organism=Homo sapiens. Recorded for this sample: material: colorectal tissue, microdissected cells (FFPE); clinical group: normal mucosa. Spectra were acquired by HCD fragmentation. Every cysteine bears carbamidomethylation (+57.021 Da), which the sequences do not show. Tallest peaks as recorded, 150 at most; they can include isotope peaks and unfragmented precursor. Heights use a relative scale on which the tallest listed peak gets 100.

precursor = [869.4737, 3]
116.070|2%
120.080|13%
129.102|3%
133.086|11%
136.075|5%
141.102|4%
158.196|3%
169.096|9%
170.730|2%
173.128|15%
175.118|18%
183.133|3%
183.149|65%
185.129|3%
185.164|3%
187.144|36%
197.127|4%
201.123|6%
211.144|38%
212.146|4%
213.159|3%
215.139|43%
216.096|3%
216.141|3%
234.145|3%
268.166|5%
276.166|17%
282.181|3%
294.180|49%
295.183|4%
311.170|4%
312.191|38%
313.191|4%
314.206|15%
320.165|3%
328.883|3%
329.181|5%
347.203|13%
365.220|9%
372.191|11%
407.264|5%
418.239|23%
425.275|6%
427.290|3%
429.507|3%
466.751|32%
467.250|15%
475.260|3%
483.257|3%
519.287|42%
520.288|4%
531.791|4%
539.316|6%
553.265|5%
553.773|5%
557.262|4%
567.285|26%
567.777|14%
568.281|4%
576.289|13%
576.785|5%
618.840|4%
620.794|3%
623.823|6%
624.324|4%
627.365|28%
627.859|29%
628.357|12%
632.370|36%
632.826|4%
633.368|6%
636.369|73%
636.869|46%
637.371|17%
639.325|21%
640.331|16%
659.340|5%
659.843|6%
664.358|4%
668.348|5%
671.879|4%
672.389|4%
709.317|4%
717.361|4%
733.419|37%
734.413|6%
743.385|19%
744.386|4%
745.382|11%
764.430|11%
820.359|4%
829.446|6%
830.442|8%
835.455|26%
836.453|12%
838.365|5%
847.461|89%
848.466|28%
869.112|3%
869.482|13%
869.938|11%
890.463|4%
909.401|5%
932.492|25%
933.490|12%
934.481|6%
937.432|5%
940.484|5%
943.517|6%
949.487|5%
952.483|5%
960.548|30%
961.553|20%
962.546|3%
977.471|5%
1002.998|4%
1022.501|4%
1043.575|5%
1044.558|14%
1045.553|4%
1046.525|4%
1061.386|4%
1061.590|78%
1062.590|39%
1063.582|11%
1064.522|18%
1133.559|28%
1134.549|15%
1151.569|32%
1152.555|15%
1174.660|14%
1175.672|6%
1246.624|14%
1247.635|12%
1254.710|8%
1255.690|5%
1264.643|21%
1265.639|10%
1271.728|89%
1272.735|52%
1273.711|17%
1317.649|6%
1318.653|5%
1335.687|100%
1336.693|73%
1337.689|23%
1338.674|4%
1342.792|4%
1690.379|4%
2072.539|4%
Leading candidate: TLVIAEHANDSLAPITLNTITAATR
Estimated confidence: 0.99
Formula: C113H192N32O38 | Explained intensity: 83% | Measured neutral mass: 2605.399 Da
Peak identities:
b13+ 1335.687
y8+ 847.461
y12+ 1271.728
y10+ 1061.590
y12++ 636.369
b13+ iso1 1336.693
int(PI-CO) 183.149
y12+ iso1 1272.735
int(PIT-H2O) 294.180
y12++ iso1 636.869
b2+ 215.139
y5+ 519.287
y10+ iso1 1062.590
int(PIT) 312.191
int(PI) 211.144
y7+ 733.419
y6+ 632.370
a2+ 187.144
b9-NH3++ 466.751
b11+ 1151.569
y9+ 960.548
y12-NH3++ 627.859
b11-H2O+ 1133.559
y8+ iso1 848.466
b6+ 627.365
b8+ 835.455
b11-H2O++ 567.285
b9-NH3+ 932.492
b13+ iso2 1337.689
y4+ 418.239
b12+ 1264.643
y9+ iso1 961.553
b10+ 1064.522
y1+ 175.118
y12++ iso2 637.371
y2+ 276.166
b11-NH3+ 1134.549
int(SL-CO) 173.128
b3+ 314.206
b9-NH3++ iso1 467.250
b20++ 1044.558
y11+ 1174.660
b11-NH3++ 567.777
b12-H2O+ 1246.624
y3+ 347.203
b11++ 576.289
y12-NH3++ iso1 628.357
b9-NH3+ iso1 933.490
b12-H2O+ iso1 1247.635
b8+ iso1 836.453
b7+ 764.430
b12+ iso1 1265.639
int(AP) 169.096
y8-NH3+ 830.442
y12-NH3+ 1254.710
y16++ 829.446
int(PITLN) 539.316
int(PITL) 425.275
y11+ iso1 1175.672
y9-NH3+ 943.517
b12-H2O++ 623.823
b13-NH3++ 659.843
y6+ iso1 633.368
int(SL) 201.123
b13++ 668.348
b13-H2O++ 659.340
int(TLN) 329.181
y10-H2O+ 1043.575
b11-NH3++ iso1 568.281
int(PIT-H2O) iso1 295.183
int(AP-CO) 141.102
b12-H2O++ iso1 624.324
y5+ iso1 520.288
b12++ 632.826
int(TLN-H2O) 311.170
int(PI) iso1 212.146
y13++ 671.879
b2-H2O+ 197.127
b10-H2O+ 1046.525
b4+ 427.290
int(LV-CO) 185.164
b2+ iso1 216.141
int(LV) 213.159
b9++ 475.260
int(NT) 216.096
int(IA) 185.129
int(LAP) 282.181